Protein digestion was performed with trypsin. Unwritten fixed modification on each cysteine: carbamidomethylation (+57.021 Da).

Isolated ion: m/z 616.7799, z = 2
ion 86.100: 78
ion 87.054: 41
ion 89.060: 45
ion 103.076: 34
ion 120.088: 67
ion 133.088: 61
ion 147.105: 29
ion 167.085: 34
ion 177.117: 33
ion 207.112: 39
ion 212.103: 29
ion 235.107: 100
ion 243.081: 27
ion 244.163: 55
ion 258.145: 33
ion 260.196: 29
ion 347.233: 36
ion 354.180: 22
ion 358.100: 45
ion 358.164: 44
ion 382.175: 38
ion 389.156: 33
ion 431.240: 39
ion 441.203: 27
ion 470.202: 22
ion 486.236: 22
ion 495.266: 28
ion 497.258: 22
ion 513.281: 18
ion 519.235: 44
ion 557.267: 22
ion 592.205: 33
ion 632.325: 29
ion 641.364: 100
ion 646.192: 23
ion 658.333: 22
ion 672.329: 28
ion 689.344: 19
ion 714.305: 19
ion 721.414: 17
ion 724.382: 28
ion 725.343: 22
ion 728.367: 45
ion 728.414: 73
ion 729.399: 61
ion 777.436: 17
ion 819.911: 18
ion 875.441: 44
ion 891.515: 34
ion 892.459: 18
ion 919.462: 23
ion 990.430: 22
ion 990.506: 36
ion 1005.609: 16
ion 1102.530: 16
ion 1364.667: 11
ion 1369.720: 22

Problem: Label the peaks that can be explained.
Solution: y2 260.196; y3 347.233; y5 641.364; y8 990.506; b2 243.081; b3 358.100; b5 592.205

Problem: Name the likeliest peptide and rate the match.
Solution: [Gln->pyro-Glu]-QMDFSFFSLK
ID confidence: 99%

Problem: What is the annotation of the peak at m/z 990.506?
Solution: m/z 990.506 represents y8, namely the last 8 residues (DFSFFSLK), charge 1+.